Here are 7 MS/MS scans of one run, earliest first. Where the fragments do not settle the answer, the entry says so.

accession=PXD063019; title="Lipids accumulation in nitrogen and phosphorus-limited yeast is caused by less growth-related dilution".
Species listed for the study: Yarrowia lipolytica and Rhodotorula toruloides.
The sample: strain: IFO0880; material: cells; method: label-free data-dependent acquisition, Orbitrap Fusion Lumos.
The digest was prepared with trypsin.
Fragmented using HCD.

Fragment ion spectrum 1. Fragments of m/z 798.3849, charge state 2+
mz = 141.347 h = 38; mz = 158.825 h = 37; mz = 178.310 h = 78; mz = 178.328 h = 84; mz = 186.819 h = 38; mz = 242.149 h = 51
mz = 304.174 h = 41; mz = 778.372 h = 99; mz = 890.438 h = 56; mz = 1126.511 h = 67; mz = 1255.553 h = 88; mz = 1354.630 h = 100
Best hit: LQVEGQYGATSTEGR [0.90]
Assigned peaks: b2 (242.15) | y8 (778.37) | y11 (1126.51) | y12 (1255.55) | y13 (1354.63)

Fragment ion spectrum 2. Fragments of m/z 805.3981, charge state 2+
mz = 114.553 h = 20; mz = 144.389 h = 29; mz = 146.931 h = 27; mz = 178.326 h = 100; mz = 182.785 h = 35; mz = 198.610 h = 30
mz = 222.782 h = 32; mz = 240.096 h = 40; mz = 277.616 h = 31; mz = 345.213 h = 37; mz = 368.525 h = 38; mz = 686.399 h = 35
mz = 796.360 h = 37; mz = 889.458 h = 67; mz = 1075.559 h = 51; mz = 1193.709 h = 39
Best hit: STSASTSVEAASSVTPK [0.60]
Assigned peaks: y3 (345.21) | y9 (889.46) | y11 (1075.56)

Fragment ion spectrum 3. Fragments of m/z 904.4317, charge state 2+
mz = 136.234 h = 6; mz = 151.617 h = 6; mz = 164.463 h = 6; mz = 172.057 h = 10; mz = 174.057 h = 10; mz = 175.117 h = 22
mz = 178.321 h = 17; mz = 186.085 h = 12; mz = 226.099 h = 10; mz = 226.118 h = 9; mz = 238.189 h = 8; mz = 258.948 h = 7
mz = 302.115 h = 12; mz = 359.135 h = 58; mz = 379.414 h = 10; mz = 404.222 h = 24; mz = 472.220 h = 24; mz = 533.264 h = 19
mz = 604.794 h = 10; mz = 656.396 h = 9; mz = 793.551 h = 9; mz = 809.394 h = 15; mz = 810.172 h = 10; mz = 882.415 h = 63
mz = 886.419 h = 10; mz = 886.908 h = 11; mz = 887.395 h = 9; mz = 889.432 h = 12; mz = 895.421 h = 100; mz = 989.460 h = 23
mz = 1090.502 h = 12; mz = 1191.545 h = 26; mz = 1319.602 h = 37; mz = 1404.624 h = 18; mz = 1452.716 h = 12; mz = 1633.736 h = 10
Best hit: [Acetyl]-MQGIQTTTSEREQTR [0.98]
Assigned peaks: b1 (174.06) | y1 (175.12) | int QG (186.09) | b2 (302.12) | b3 (359.14) | y3 (404.22) | b4 (472.22) | y4 (533.26) | y10++ (604.79) | y14-NH3++ (809.39) | prec-H2O++ (895.42) | y8-NH3 (989.46) | y9-NH3 (1090.50) | y10-NH3 (1191.55) | y11-NH3 (1319.60) | b12 (1404.62) | b14 (1633.74)

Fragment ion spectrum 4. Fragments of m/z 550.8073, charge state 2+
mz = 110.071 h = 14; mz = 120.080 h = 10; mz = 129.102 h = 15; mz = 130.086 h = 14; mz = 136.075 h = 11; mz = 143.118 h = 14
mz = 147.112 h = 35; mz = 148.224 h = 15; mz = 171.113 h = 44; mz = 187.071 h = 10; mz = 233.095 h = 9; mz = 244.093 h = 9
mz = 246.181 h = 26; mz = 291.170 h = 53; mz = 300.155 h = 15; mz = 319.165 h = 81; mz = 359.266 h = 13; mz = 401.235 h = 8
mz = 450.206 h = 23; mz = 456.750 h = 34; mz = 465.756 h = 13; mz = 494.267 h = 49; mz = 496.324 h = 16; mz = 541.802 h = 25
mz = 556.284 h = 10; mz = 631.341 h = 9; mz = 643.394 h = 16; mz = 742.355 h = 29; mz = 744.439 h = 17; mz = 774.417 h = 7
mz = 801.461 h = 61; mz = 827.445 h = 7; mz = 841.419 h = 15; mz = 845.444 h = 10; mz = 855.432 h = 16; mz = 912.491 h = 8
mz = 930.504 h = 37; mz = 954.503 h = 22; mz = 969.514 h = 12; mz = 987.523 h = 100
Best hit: LGEGTFHIVK [0.99]
Assigned peaks: immonium H (110.07) | immonium F (120.08) | y1-H2O (129.10) | y1-NH3 (130.09) | a2 (143.12) | y1 (147.11) | b2 (171.11) | int GE (187.07) | int GEG (244.09) | y2 (246.18) | b3 (300.16) | y3 (359.27) | y7++ (401.24) | y8-H2O++ (456.75) | y8++ (465.76) | y9++ (494.27) | y4 (496.32) | prec-H2O++ (541.80) | y5 (643.39) | b7 (742.36) | y6 (744.44) | y7 (801.46) | a8 (827.45) | b8 (855.43) | y8-H2O (912.49) | y8 (930.50) | b9 (954.50) | y9-H2O (969.51) | y9 (987.52)

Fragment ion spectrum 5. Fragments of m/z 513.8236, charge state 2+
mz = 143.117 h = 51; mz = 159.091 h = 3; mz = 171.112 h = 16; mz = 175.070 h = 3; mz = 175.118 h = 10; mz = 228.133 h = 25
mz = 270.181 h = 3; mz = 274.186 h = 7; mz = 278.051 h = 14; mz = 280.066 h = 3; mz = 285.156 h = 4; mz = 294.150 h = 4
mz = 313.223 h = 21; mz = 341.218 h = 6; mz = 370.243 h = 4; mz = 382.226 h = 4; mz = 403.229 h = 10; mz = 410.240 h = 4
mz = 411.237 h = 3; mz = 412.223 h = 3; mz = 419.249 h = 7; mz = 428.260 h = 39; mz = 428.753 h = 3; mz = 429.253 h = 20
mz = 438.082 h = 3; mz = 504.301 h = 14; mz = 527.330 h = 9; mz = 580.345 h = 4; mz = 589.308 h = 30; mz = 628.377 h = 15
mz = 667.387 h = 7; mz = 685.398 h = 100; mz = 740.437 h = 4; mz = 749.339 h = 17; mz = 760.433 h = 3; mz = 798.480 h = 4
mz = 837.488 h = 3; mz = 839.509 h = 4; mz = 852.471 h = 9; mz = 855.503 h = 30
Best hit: not identified

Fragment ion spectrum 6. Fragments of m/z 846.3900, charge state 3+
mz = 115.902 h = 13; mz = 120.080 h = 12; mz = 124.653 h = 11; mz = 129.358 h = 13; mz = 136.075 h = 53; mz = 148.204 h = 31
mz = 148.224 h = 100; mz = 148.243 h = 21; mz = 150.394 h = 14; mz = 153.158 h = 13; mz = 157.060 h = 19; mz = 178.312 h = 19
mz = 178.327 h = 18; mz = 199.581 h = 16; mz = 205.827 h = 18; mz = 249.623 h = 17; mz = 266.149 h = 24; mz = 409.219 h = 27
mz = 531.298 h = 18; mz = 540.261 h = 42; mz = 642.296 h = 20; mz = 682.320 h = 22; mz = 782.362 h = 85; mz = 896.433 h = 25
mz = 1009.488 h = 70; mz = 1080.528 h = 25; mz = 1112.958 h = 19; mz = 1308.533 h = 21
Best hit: YSPSVETAGIYDSSANLNQMAYR [0.60]
Assigned peaks: immonium Y (136.08) | y3 (409.22) | y4 (540.26) | y6 (782.36) | y8 (1009.49) | y9 (1080.53)

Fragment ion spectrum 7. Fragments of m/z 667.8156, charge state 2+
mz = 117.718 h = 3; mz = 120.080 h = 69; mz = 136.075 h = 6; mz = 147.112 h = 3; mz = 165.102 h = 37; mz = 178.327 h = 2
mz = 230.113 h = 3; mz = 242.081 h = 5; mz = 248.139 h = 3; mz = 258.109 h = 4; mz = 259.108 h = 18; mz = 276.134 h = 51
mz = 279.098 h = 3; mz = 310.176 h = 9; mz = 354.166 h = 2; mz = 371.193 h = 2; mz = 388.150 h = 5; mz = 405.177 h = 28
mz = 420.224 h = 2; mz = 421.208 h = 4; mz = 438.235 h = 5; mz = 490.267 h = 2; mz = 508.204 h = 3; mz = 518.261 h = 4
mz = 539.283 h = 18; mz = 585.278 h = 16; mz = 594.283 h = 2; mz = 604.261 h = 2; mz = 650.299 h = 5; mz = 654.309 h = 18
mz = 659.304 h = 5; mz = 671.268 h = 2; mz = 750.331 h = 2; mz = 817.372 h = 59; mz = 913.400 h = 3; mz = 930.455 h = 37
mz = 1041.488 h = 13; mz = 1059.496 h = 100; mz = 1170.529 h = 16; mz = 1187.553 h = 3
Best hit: unidentified